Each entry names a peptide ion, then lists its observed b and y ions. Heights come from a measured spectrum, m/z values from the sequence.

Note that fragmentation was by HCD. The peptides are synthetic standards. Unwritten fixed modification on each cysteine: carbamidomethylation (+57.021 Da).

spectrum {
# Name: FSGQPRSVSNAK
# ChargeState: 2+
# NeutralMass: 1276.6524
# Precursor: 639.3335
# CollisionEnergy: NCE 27
#1 147.11 ... 64.8% [y1]
#2 218.15 ... 41.3% [y2]
#3 235.11 ... 36.0% [b2]
#4 332.19 ... 13.8% [y3]
#5 419.22 ... 29.1% [y4]
#6 420.19 ... 39.0% [b4]
#7 429.74 ... 7.4% [y8^2]
#8 522.28 ... 54.9% [y10^2]
#9 530.76 ... 27.1% [b10^2]
#10 565.80 ... 46.6% [y11^2]
#11 566.28 ... 53.0% [b11^2]
#12 673.34 ... 4.5% [b6]
#13 760.37 ... 4.6% [b7]
#14 858.48 ... 89.4% [y8]
#15 859.44 ... 46.3% [b8]
#16 946.47 ... 19.2% [b9]
#17 1043.56 ... 16.5% [y10]
#18 1060.52 ... 53.8% [b10]
#19 1130.59 ... 4.4% [y11]
#20 1131.55 ... 100.0% [b11]
}

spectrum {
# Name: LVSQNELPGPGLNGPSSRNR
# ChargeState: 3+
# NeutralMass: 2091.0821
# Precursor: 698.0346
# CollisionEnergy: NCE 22
#1 213.16 ... 19.0% [b2]
#2 300.19 ... 3.5% [b3]
#3 428.25 ... 3.2% [b4]
#4 444.23 ... 1.5% [y8^2]
#5 542.29 ... 3.4% [b5]
#6 577.80 ... 1.7% [y11^2]
#7 606.32 ... 6.5% [y12^2]
#8 654.84 ... 100.0% [y13^2]
#9 671.34 ... 5.5% [b6]
#10 711.38 ... 29.9% [y14^2]
#11 775.91 ... 14.3% [y15^2]
#12 784.42 ... 8.0% [b7]
#13 832.93 ... 28.9% [y16^2]
#14 896.96 ... 8.7% [y17^2]
#15 940.47 ... 67.2% [y18^2]
#16 990.01 ... 1.3% [y19^2]
}

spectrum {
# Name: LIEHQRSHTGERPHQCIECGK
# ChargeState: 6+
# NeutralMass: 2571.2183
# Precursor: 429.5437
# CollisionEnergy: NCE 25
#1 147.11 ... 14.6% [y1]
#2 204.13 ... 31.8% [y2]
#3 227.18 ... 11.5% [b2]
#4 364.16 ... 73.7% [y3]
#5 430.22 ... 100.0% [b11^3]
#6 493.21 ... 84.3% [y4]
#7 560.29 ... 21.9% [b14^3]
#8 602.98 ... 21.9% [b15^3]
#9 606.29 ... 13.1% [y5]
#10 656.32 ... 18.6% [b16^3]
}

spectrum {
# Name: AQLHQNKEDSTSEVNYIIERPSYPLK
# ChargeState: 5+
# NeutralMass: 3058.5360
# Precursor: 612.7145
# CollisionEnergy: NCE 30
#1 147.11 ... 21.2% [y1]
#2 200.10 ... 11.3% [b2]
#3 313.19 ... 2.3% [b3]
#4 357.25 ... 17.4% [y3]
#5 430.75 ... 3.1% [y7^2]
#6 450.25 ... 3.0% [b4]
#7 495.27 ... 11.2% [y8^2]
#8 532.76 ... 4.3% [b9^2]
#9 551.82 ... 100.0% [y9^2]
#10 576.28 ... 11.5% [b10^2]
#11 578.30 ... 3.9% [b5]
#12 608.36 ... 65.9% [y10^2]
#13 615.62 ... 2.5% [b16^3]
#14 626.80 ... 6.4% [b11^2]
#15 670.32 ... 10.8% [b12^2]
#16 689.89 ... 50.8% [y11^2]
#17 692.35 ... 7.8% [b6]
#18 704.40 ... 3.8% [y6]
#19 734.84 ... 39.6% [b13^2]
#20 746.91 ... 40.8% [y12^2]
#21 784.37 ... 17.3% [b14^2]
#22 796.45 ... 3.9% [y13^2]
#23 841.39 ... 24.8% [b15^2]
#24 922.92 ... 3.6% [b16^2]
#25 989.54 ... 4.3% [y8]
#26 1102.63 ... 9.5% [y9]
}

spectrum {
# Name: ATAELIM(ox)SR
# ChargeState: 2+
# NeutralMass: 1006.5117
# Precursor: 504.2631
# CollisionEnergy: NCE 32
#1 173.09 ... 69.0% [b2]
#2 175.12 ... 17.1% [y1]
#3 244.13 ... 3.6% [b3]
#4 261.64 ... 3.2% [y4^2]
#5 262.15 ... 15.7% [y2]
#6 318.18 ... 5.8% [y5^2]
#7 373.17 ... 14.6% [b4]
#8 382.70 ... 1.1% [y6^2]
#9 409.19 ... 43.3% [y3]
#10 468.74 ... 1.1% [y8^2]
#11 486.26 ... 5.7% [b5]
#12 522.27 ... 92.0% [y4]
#13 635.35 ... 100.0% [y5]
#14 746.38 ... 9.4% [b7]
#15 764.40 ... 70.3% [y6]
#16 835.43 ... 88.4% [y7]
#17 936.48 ... 4.3% [y8]
}

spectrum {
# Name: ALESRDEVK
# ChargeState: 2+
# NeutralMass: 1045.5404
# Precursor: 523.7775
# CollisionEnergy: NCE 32
#1 147.11 ... 70.4% [y1]
#2 185.13 ... 36.5% [b2]
#3 246.18 ... 27.8% [y2]
#4 367.20 ... 10.6% [y6^2]
#5 375.22 ... 9.3% [y3]
#6 401.19 ... 3.1% [b7^2]
#7 431.72 ... 11.1% [y7^2]
#8 488.26 ... 35.2% [y8^2]
#9 490.25 ... 2.6% [y4]
#10 672.33 ... 22.1% [b6]
#11 733.38 ... 34.8% [y6]
#12 801.37 ... 100.0% [b7]
#13 862.43 ... 84.6% [y7]
#14 900.44 ... 65.8% [b8]
#15 975.51 ... 4.0% [y8]
}

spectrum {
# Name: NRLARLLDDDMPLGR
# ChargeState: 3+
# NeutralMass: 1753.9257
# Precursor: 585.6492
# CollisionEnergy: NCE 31
#1 175.12 ... 26.8% [y1]
#2 221.64 ... 4.7% [y4^2]
#3 232.14 ... 2.9% [y2]
#4 271.15 ... 3.6% [b2]
#5 287.16 ... 7.8% [y5^2]
#6 306.19 ... 7.3% [b5^2]
#7 419.27 ... 2.7% [b7^2]
#8 442.28 ... 24.6% [y4]
#9 476.79 ... 52.7% [b8^2]
#10 534.30 ... 44.0% [b9^2]
#11 573.32 ... 54.0% [y5]
#12 591.81 ... 100.0% [b10^2]
#13 657.34 ... 17.4% [b11^2]
#14 686.36 ... 5.9% [y12^2]
#15 688.34 ... 23.6% [y6]
#16 742.90 ... 16.5% [y13^2]
#17 762.40 ... 8.2% [b13^2]
#18 790.91 ... 9.7% [b14^2]
#19 803.37 ... 21.0% [y7]
#20 918.40 ... 9.4% [y8]
}

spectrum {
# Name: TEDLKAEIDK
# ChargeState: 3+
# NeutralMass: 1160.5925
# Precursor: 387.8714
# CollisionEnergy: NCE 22
#1 147.11 ... 8.8% [y1]
#2 231.10 ... 20.1% [b2]
#3 262.14 ... 4.3% [y2]
#4 288.16 ... 1.3% [y5^2]
#5 294.16 ... 0.5% [b5^2]
#6 329.67 ... 0.6% [b6^2]
#7 346.12 ... 9.4% [b3]
#8 352.20 ... 9.2% [y6^2]
#9 375.22 ... 4.7% [y3]
#10 394.20 ... 0.3% [b7^2]
#11 408.74 ... 36.2% [y7^2]
#12 450.74 ... 0.5% [b8^2]
#13 466.26 ... 100.0% [y8^2]
#14 504.27 ... 4.0% [y4]
#15 530.78 ... 52.9% [y9^2]
#16 575.30 ... 17.5% [y5]
#17 703.40 ... 8.0% [y6]
#18 787.38 ... 1.1% [b7]
#19 816.48 ... 0.9% [y7]
}

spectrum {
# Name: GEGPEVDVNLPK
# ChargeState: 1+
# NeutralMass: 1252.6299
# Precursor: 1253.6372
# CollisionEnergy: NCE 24
#1 471.29 ... 13.2% [y4]
#2 570.36 ... 17.9% [y5]
#3 685.39 ... 10.6% [y6]
#4 783.35 ... 8.3% [b8]
#5 784.46 ... 9.1% [y7]
#6 897.39 ... 7.8% [b9]
#7 1010.48 ... 100.0% [b10]
#8 1067.57 ... 32.3% [y10]
}